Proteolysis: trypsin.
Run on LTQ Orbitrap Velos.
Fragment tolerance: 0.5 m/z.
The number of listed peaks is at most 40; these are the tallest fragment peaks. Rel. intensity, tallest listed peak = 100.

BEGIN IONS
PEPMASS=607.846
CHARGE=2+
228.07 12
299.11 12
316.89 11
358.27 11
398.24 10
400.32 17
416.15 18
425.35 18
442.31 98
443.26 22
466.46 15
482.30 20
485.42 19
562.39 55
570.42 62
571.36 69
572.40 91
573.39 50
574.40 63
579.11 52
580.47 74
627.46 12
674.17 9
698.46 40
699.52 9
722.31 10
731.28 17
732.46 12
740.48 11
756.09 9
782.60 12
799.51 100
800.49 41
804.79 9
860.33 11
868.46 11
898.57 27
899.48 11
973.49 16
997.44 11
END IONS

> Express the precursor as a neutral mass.
Evaluating 2 × (m/z − 1.00728) gives 1213.677 Da.

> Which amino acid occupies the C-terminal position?
The residue is arginine (R).

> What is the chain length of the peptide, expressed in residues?
Number of residues: 12.

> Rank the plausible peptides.
1. ASSAVTQKPGIR [0.99]

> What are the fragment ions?
b3-H2O+ = 228.07 | b4-H2O+ = 299.11 | b5-H2O+ = 398.24 | y7++ = 400.32 | b5+ = 416.15 | y4-NH3+ = 425.35 | y4+ = 442.31 | y4+ 13C = 443.26 | y9++ = 485.42 | y5+ = 570.42 | y11++ = 572.40 | y6+ = 698.46 | y6+ 13C = 699.52 | y7+ = 799.51 | y7+ 13C = 800.49 | y8+ = 898.57 | y8+ 13C = 899.48

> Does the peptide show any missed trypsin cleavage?
The peptide contains none.

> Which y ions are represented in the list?
y4, y5, y6, y7, y8, y9 and y11.